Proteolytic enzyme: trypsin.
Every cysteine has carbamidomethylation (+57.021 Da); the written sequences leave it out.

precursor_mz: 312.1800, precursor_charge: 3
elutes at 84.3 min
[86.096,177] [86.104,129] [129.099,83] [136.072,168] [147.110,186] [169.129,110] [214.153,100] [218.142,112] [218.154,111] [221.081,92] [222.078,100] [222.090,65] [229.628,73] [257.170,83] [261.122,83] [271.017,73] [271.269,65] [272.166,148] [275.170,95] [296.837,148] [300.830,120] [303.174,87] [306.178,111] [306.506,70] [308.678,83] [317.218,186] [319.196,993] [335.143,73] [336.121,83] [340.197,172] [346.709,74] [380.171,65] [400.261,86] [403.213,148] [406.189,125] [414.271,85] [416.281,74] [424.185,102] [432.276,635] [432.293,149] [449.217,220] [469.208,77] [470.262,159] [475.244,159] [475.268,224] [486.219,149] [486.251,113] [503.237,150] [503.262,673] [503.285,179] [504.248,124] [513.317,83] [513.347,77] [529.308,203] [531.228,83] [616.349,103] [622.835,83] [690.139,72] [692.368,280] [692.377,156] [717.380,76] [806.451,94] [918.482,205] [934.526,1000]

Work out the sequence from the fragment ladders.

A precursor at m/z 312.1800 with charge 3+ means a neutral mass of 933.518 Da.

The y ions, taken from the C-terminus, build up from water plus a proton (19.018):
y1 147.110: +128.092 = K
y2 218.154: +71.044 = A
y3 319.196: +101.042 = T
y4 432.276: +113.080 = L/I
y? 806.451: +374.175 = a gap of unknown composition
Last y ion to whole peptide (MH+): 128.07 = K

We read the b series from the N-terminus, starting from a proton (1.007):
b? 340.197: +339.190 = a gap of unknown composition
b? 503.262: +163.065 = Y
b? 616.349: +113.087 = L/I
b? 717.380: +101.031 = T
From the last b ion to the whole peptide (MH+ - H2O): 199.13 = a mass that would fit A + K

The complement of y 806.451 lies 211.12 from b 340.197: a mass that would fit N + P

Reading, N- to C-terminus: K<211.12>YLTAK (unresolved stretches are given as masses). L stands for leucine or isoleucine, which have the same mass.

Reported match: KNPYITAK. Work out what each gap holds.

211.12: NP, 211.096 by calculation
Calculated mass 933.528 Da; observed 933.518 Da.

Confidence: very strong
Assignments: y3 at 319.196; b4 at 503.262; y4 at 432.276; a4 at 475.268; y1 at 147.110; imm(L/I) at 86.096; b3 at 340.197; y2 at 218.154; p-H2O+++ at 306.178; b5 at 616.349; y7 at 806.451; y4-H2O at 414.271; b5++ at 308.678; b6 at 717.380; y6++ at 346.709; p-NH3+++ at 306.506